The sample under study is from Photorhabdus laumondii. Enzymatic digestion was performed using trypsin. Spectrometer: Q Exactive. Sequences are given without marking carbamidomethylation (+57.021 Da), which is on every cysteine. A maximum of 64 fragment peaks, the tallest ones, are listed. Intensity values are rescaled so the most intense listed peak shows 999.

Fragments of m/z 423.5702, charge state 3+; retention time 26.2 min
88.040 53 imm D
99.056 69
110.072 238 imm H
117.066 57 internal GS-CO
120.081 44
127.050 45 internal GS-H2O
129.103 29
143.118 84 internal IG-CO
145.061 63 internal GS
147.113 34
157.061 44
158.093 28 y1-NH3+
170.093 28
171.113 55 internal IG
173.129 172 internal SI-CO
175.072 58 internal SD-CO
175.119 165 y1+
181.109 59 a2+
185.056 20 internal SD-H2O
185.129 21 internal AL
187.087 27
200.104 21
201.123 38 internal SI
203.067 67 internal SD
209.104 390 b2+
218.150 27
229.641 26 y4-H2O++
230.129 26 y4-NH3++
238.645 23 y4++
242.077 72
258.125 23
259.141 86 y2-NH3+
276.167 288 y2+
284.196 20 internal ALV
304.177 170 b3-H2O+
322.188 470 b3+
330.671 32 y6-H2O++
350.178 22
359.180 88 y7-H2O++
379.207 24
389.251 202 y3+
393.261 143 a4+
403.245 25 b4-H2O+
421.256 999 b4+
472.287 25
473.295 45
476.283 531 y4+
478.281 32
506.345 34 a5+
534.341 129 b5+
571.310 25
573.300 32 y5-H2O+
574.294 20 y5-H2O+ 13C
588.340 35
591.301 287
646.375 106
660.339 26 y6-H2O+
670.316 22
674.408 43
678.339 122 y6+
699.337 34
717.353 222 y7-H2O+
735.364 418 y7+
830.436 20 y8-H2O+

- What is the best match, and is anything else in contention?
  HALVIGSDSITR
Match confidence: near certain, 99%